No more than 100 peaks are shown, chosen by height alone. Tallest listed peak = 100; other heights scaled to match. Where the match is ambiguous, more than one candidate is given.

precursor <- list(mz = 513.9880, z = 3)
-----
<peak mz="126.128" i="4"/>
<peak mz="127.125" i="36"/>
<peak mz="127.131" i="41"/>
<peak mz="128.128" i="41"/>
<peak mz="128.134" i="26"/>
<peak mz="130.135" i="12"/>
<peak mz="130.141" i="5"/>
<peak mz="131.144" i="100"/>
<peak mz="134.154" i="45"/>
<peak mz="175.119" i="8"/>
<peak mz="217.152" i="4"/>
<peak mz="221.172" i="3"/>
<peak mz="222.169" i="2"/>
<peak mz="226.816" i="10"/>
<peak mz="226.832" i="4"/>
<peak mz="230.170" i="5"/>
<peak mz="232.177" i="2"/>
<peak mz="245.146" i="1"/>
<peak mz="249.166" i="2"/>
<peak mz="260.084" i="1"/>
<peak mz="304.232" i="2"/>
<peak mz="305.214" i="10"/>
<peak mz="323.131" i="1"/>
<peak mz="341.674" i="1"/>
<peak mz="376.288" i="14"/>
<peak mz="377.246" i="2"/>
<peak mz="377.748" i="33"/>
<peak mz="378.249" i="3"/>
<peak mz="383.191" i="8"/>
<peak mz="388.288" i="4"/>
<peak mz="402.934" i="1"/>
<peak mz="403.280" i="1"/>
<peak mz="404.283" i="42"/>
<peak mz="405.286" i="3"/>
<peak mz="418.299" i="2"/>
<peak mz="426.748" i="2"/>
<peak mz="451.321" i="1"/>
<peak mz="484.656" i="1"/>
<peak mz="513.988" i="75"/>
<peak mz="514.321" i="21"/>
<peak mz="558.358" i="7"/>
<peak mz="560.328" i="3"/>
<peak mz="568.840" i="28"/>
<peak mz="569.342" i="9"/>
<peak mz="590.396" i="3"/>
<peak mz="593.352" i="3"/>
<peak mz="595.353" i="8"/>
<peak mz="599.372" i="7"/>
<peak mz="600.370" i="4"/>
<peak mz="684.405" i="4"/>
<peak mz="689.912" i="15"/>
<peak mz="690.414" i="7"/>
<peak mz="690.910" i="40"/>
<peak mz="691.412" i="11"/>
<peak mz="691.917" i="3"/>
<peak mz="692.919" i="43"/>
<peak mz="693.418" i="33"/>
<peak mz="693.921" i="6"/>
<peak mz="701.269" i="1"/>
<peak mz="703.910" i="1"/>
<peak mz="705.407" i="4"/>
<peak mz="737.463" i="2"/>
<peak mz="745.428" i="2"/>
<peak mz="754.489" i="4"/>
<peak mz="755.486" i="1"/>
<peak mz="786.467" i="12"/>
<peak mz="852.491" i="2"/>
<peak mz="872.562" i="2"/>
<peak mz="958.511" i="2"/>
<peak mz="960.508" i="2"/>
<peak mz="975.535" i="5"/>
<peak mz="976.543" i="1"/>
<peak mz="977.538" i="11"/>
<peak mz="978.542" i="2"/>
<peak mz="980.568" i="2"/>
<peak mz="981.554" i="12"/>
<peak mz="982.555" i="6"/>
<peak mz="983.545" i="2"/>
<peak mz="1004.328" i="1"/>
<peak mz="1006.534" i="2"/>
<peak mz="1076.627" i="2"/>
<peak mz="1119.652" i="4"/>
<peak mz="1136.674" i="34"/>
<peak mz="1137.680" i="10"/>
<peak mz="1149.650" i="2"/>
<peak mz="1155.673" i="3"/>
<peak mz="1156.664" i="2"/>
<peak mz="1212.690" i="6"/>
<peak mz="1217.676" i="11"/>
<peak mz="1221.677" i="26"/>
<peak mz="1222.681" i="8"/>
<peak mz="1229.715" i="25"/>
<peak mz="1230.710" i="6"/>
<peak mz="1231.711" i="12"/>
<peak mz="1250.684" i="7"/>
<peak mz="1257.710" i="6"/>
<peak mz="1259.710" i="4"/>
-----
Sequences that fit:
  [TMTpro]-VPGLDFK[TMTpro]R | leaning
Measured neutral mass: 1538.942 Da
Peak identities:
175.119: y1
754.489: y3
377.748: y3^2
1136.674: y7
568.840: y7^2
404.283: b1
558.358: b3
786.467: b5
590.396: y2-NH3
737.463: y3-NH3
852.491: y4-NH3
426.748: y4-NH3^2
1119.652: y7-NH3
560.328: y7-NH3^2
376.288: a1
513.988: prec^3
383.191: PGLD internal
305.214: tag ion
126.128: tag reporter
127.125: tag reporter
127.131: tag reporter
128.128: tag reporter
128.134: tag reporter
130.135: tag reporter
130.141: tag reporter
131.144: tag reporter
134.154: tag reporter
378.249: y3^2 iso1
405.286: b1 iso1
514.321: prec^3 iso1
569.342: y7^2 iso1
755.486: y3 iso1
1137.680: y7 iso1

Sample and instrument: The peptides come from proteins digested with trypsin. Source instrument: Orbitrap Fusion Lumos.